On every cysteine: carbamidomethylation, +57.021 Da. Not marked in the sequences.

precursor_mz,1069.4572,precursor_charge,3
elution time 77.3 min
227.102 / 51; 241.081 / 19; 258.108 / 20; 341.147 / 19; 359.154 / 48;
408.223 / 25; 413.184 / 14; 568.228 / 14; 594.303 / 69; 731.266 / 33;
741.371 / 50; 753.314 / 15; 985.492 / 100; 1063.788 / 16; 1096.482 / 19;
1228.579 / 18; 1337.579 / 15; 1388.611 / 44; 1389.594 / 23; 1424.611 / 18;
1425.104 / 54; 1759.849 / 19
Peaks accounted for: y3 +NFK (408.223), y4 +W (594.303), y5 +F (741.371), y7 +PF (985.492), y9 +DQ (1228.579), y10 +C (1388.611), y21^2 (1424.611), b2 +QE (258.108), b3 +T (359.154), b2-17 (241.081), b3-18 (341.147), b5-17 (568.228), b6-18 (753.314), precursor-17^3 (1063.788), int. PE (227.102), int. PEW (413.184), y21^2+i (1425.104)
Rank 1: QETPEWLDSDSCQK(gg)CDQPFFWNFK [probable, 90%]
Modifications: a diglycine remnant of ubiquitin on K14
Mass error: -1.5 ppm
Matched intensity: 84%
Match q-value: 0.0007
Protein: WD repeat and FYVE domain-containing protein 2 (Wdfy2, Q8BUB4)
Taxon: Mus musculus
Observed mass: 3205.350 Da

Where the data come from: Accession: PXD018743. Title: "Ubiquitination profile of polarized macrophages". The sample material stems from Mus musculus. Urea lysis, DTT reduction, iodoacetamide alkylation, trypsin digestion, C18 desalting, K-ε-GG antibody enrichment (PTMScan); nanoLC on 30 cm C18 column, Q Exactive Plus data-dependent top 10, positive mode. Sample conditions: material: macrophages; treatment: lipopolysaccharide; extract: K-ε-GG ubiquitin remnant peptide enrichment. The protease here was trypsin. MS/MS fragmentation: HCD.